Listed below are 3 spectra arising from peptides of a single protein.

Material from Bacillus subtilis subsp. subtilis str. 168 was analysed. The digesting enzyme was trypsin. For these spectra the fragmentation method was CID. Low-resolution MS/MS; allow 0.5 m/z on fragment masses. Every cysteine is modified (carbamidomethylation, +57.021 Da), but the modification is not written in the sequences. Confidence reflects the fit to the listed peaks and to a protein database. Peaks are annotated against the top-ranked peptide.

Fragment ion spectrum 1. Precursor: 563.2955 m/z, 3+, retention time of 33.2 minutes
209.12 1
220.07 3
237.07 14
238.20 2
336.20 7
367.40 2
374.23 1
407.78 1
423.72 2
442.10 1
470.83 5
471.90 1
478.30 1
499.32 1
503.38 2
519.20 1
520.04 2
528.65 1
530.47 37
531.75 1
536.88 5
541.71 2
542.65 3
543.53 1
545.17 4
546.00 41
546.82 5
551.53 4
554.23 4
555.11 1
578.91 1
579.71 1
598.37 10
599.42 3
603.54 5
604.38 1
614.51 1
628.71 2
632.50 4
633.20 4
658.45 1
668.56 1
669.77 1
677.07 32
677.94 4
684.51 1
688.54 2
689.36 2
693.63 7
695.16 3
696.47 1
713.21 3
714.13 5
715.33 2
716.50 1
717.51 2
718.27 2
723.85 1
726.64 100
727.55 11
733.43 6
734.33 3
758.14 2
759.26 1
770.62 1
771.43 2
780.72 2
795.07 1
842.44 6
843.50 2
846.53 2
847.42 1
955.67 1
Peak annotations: 726.64 y12(2+), 546.00 y9(2+), 530.47 y13(3+), 677.07 y11(2+), 237.07 b2, 598.37 b5, 336.20 b3, 733.43 y6, 842.44 b7, 603.54 y10(2+), 632.50 y5, 734.33 y6 isotope, 599.42 b5 isotope, 503.38 y4, 771.43 b13(2+), 843.50 b7 isotope
Matches:
  VHVFDPFLTEERAK | very strong

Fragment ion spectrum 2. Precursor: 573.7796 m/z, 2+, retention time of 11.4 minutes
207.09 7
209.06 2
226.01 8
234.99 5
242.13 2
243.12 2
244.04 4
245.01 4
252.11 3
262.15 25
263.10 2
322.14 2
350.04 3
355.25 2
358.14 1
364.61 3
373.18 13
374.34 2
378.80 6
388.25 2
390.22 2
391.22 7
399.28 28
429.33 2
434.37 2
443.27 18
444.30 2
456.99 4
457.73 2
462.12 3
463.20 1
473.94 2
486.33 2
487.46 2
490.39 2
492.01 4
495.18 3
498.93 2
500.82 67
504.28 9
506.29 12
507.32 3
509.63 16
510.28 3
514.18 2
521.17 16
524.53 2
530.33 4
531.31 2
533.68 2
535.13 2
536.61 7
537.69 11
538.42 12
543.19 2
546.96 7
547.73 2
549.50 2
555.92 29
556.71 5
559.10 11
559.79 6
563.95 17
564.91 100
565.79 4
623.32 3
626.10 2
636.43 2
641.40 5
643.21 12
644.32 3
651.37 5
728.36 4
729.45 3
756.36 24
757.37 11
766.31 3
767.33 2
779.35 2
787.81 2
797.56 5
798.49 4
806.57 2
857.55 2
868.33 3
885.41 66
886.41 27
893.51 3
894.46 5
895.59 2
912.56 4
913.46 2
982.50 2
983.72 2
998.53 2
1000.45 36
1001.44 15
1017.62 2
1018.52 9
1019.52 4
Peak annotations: 564.91 p-H2O(2+), 500.82 b8(2+), 885.41 b7, 1000.45 b8, 399.28 y6(2+), 886.41 b7 isotope, 262.15 y2, 756.36 b6, 443.27 b7(2+), 1001.44 b8 isotope, 373.18 y3-H2O, 506.29 b4, 643.21 b5, 757.37 b6 isotope, 504.28 y4, 207.09 a2, 391.22 y3, 641.40 y5, 894.46 y7-H2O, 728.36 a6, 868.33 b7-NH3, 350.04 b3, 507.32 b4 isotope, 623.32 y5-H2O, 644.32 b5 isotope, 322.14 a3, 374.34 y3-H2O isotope, 895.59 y7-H2O isotope
Matches:
  SFDRHLEDK | very strong

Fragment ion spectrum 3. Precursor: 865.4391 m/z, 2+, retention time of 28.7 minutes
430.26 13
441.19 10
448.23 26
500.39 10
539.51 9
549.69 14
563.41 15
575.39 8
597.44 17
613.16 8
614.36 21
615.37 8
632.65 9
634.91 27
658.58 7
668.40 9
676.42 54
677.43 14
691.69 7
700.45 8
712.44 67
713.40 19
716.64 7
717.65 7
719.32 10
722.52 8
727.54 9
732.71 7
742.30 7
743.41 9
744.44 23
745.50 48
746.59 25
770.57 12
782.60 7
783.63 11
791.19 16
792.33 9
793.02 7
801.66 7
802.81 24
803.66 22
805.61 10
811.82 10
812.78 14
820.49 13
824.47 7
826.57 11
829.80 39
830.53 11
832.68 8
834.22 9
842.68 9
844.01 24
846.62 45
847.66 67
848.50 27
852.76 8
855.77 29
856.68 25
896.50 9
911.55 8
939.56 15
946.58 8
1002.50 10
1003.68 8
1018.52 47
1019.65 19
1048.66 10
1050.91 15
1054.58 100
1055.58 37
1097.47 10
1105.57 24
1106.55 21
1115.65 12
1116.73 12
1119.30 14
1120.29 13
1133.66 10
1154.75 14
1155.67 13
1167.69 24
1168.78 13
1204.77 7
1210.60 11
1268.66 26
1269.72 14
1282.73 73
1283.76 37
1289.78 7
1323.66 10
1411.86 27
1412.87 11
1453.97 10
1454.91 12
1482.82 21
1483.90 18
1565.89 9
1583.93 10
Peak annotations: 1054.58 b11, 1282.73 b13, 712.44 b8, 676.42 y6, 1018.52 y9, 1055.58 b11 isotope, 1283.76 b13 isotope, 1411.86 b14, 448.23 y4, 1167.69 b12, 1482.82 b15, 713.40 b8 isotope, 1019.65 y9 isotope, 1483.90 b15 isotope, 597.44 b7, 563.41 y5, 939.56 b10, 677.43 y6 isotope, 1168.78 b12 isotope, 430.26 y4-H2O, 826.57 b9, 1412.87 b14 isotope, 441.19 b5, 1133.66 y10, 1583.93 b16, 1565.89 b16-H2O, 1289.78 y12
Matches:
  GRAGVGVDNIDIDEATK | very strong

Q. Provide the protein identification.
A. D-3-phosphoglycerate dehydrogenase (serA, P35136).

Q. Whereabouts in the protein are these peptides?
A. GRAGVGVDNIDIDEATK (67-83), VHVFDPFLTEERAK (164-177), SFDRHLEDK (497-505).

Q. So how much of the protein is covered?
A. Sequence coverage: 40/525 residues, 8%.